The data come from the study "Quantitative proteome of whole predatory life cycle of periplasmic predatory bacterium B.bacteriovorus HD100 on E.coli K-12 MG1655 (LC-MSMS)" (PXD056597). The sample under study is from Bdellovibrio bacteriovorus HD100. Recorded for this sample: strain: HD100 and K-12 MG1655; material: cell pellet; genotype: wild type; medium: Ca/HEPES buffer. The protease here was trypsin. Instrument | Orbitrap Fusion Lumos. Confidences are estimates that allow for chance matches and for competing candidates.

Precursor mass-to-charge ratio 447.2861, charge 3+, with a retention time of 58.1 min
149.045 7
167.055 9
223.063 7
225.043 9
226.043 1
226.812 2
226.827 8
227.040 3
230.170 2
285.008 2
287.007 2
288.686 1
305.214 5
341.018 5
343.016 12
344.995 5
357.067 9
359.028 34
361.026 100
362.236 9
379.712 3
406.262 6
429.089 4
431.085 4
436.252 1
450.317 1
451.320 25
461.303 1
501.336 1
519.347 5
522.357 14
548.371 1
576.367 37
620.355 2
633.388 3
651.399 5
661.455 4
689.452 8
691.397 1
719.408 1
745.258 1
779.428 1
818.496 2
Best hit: (tmtpro)-TLGIEAK(tmtpro), almost certain
Elemental formula: C48[13C]14H108N10[15N]4O17
Calculated monoisotopic mass: 1338.8368 Da
Precursor error: -0.2 ppm
Explained intensity: 32%
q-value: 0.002
Species: Bdellovibrio bacteriovorus
Ion assignments:
149.045 7 ?
167.055 9 ?
223.063 7 ?
225.043 9 ?
226.043 1 ?
226.812 2 ?
226.827 8 ?
227.040 3 ?
230.170 2 ?
285.008 2 ?
287.007 2 ?
288.686 1 ?
305.214 5 tag ion
341.018 5 ?
343.016 12 ?
344.995 5 ?
357.067 9 ?
359.028 34 ?
361.026 100 ?
362.236 9 ?
379.712 3 ?
406.262 6 b1
429.089 4 ?
431.085 4 ?
436.252 1 ?
450.317 1 ?
451.320 25 y1
461.303 1 ?
501.336 1 b2-H2O
519.347 5 b2
522.357 14 y2
548.371 1 a3
576.367 37 b3
620.355 2 ?
633.388 3 y3-H2O
651.399 5 y3
661.455 4 a4
689.452 8 b4
691.397 1 ?
719.408 1 ?
745.258 1 ?
779.428 1 ?
818.496 2 b5